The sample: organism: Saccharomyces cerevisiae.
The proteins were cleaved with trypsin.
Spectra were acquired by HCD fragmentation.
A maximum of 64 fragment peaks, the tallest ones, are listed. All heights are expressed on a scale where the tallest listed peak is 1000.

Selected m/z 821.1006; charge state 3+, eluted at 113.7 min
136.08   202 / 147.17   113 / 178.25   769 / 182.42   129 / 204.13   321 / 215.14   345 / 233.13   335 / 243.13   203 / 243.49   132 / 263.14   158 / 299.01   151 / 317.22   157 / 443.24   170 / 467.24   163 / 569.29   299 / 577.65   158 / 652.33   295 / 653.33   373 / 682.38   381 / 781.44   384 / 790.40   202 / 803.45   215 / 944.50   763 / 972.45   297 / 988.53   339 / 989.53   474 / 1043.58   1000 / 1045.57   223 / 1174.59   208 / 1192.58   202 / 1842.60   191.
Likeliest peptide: M(+15.99)LSLLSELSSNNIVYVLSSFTK (0.90)
PTMs: oxidation on M1
Mass error: -0.9 ppm
Share of listed intensity explained: 46%
Bonds covered: 6 of 21
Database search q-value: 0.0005
Measured neutral mass: 2460.280 Da
Stretches of unproven order: M1-E7, L8-I13, S18-K22
Peak labels: 136.08 [imm Y] | 215.14 [EL-CO internal] | 233.13 [a2] | 243.13 [EL internal] | 263.14 [VY internal] | 569.29 [y5] | 682.38 [y6] | 781.44 [y7] | 790.40 [b7] | 944.50 [y8] | 1043.58 [y9]